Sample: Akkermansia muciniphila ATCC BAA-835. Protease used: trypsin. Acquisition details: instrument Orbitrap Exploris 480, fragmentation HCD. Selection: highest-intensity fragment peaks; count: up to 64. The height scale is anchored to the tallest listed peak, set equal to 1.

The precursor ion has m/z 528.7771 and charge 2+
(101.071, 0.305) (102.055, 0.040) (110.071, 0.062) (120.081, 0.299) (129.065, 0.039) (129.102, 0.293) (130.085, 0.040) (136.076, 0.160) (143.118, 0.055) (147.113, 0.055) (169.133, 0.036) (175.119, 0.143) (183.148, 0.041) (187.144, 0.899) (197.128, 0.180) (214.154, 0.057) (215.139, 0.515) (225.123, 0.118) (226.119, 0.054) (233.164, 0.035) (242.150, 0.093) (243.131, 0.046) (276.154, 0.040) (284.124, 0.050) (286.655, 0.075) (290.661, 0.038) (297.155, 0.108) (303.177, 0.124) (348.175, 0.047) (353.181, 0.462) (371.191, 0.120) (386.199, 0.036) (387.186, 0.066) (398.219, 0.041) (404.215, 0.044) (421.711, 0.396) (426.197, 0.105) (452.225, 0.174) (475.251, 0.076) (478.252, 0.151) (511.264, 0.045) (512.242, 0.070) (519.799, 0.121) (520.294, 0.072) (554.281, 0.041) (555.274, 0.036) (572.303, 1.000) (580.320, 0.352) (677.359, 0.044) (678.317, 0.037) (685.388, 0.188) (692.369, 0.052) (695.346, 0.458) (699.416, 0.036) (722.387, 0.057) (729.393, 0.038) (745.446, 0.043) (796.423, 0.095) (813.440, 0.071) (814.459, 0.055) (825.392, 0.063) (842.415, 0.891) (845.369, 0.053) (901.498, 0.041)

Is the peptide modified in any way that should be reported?
No, nothing to report.

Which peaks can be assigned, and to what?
[(175.119, "y1"), (452.225, "y3"), (580.320, "y4"), (290.661, "y4(2+)"), (695.346, "y5"), (348.175, "y5(2+)"), (842.415, "y6"), (421.711, "y6(2+)"), (478.252, "y7(2+)"), (215.139, "b2"), (678.317, "y5-NH3"), (825.392, "y6-NH3"), (197.128, "b2-H2O"), (187.144, "a2"), (120.081, "immonium F"), (136.076, "immonium Y")]

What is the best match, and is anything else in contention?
{"TLFDKYNR": "confident"}
Apparently also in the isolation window: ELQIPAQEK (2+, m/z 528.29): y1 147.113, y2 276.154, b3 371.191, y3 404.215, y4 475.251, y5 572.303, y6 685.388